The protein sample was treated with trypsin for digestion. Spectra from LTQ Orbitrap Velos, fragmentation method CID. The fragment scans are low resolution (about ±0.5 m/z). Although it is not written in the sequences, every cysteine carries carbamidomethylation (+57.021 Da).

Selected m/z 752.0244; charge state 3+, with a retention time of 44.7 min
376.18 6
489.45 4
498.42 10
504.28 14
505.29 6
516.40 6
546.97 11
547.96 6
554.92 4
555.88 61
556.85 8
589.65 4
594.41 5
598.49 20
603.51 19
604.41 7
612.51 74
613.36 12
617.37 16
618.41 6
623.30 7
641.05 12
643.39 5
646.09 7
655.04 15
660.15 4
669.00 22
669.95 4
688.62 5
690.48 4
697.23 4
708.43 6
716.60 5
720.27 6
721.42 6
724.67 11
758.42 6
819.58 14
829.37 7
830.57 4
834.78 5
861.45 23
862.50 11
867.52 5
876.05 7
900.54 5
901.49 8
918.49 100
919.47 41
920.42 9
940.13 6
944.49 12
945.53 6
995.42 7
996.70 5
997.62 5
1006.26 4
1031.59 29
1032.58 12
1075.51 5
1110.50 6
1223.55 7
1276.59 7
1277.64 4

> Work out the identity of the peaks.
y_3 +NSR 376.18, y_4 +Q 504.28, y_5 +L 617.37, y_7 +DE 861.45, y_8 +G 918.49, y_9 +I 1031.59, y_9++ 516.40, b_5 623.30, b_8 +NEE 995.42, b_8++ 498.42, b_9 +D 1110.50, b_9++ 555.88, b_10 +I 1223.55, b_10++ 612.51, b_11++ +I 669.00, b_14++ +GDE 819.58, b_16++ +LQ 940.13, y_8-H2O 900.54, b_10-H2O++ 603.51, b_9-H2O++ or b_14+++ 546.97, y_4 M+1 505.29, y_5 M+1 618.41, y_7 M+1 862.50, y_8 M+1 919.47, y_9 M+1 1032.58

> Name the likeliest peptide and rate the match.
(ac)-SVKEHNEEDIIGDELQNSR (prob. 0.98)

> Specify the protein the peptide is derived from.
Rho-GTPase-activating protein RGD3 (RGD3, P38870), residues 2 to 20.

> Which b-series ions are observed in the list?
b5, b8, b9, b10, b11, b14 and b16.

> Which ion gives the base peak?
The peak at m/z 918.49 comes from y_8, that is, the last 8 residues (GDELQNSR), charge 1+.

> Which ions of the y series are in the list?
y3, y4, y5, y7, y8 and y9.